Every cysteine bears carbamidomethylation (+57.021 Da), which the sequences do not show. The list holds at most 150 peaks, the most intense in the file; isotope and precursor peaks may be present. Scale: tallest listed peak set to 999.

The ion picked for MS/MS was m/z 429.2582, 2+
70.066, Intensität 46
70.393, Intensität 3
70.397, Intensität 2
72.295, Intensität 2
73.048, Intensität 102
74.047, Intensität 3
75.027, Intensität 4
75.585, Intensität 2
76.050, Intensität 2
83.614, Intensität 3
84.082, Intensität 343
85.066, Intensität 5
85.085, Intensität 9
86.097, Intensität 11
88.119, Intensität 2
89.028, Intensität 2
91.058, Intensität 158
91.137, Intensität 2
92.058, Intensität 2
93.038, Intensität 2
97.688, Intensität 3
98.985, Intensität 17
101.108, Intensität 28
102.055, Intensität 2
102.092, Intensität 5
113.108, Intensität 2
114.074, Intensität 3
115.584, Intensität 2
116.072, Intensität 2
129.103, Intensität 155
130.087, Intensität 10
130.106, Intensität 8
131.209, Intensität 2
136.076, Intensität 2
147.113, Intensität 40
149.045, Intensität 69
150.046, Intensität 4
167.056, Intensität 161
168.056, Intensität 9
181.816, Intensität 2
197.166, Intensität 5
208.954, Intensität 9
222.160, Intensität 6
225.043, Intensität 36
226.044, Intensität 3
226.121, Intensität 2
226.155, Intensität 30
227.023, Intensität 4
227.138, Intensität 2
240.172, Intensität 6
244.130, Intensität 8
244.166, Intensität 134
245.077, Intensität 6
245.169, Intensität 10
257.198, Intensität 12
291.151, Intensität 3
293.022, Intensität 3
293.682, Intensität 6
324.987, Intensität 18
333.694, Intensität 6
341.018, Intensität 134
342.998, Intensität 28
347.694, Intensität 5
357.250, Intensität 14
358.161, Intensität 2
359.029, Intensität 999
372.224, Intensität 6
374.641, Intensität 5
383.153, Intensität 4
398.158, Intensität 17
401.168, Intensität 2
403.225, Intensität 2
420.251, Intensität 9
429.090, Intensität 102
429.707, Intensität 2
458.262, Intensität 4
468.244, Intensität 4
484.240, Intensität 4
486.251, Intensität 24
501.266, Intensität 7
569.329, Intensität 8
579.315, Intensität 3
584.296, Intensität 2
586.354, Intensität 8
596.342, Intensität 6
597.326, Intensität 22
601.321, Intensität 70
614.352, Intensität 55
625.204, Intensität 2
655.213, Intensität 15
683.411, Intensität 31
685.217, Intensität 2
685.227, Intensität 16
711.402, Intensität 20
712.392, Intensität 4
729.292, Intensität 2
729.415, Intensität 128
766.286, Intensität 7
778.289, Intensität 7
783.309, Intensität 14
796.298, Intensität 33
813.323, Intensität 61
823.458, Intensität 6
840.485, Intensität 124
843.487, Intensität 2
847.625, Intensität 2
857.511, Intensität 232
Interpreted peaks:
- immonium P, 70.066
- immonium K-NH3, 84.082
- immonium K-NH3 M+1, 85.085
- immonium L/I, 86.097
- a(1), 101.108
- immonium E, 102.055
- y(1)-H2O, 129.103
- y(1)-NH3, 130.087
- y(1)-H2O M+1, 130.106
- y(1), 147.113
- y(2)-H2O, 226.155
- y(2)-NH3, 227.138
- b(2)-NH3, 240.172
- y(2), 244.166
- y(2) M+1, 245.169
- b(2), 257.198
- b(6)-NH3++, 347.694
- y(3), 357.250
- b(3), 372.224
- precursor-H2O++, 420.251
- b(4)-NH3, 484.240
- b(4), 501.266
- y(5)-NH3, 584.296
- a(5), 586.354
- b(5)-H2O, 596.342
- b(5)-NH3, 597.326
- y(5), 601.321
- b(5), 614.352
- a(6), 683.411
- b(6), 711.402
- y(6)-NH3, 712.392
- y(6), 729.415
- precursor, 857.511
Best match: KKDELPK, probability 99%
Mods: none; Molecular formula: C38H68N10O12; Theoretical neutral mass: 856.5018 Da; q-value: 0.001; Protein's organism: Enterobacter cloacae; Order taken from the database: none

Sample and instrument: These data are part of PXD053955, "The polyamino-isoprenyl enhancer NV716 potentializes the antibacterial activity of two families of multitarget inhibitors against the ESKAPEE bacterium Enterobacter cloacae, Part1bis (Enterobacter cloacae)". Taxon: Enterobacter cloacae. Conditions of this sample: strain: ATCC 23355; material: cell lysate; extract: streptavidin enrichment of click-labelled proteins. Proteolysis: trypsin. Instrument of acquisition: Q Exactive Plus. These are deconvoluted peaks, so an ion of higher charge, the precursor included, can appear at its 1+ m/z.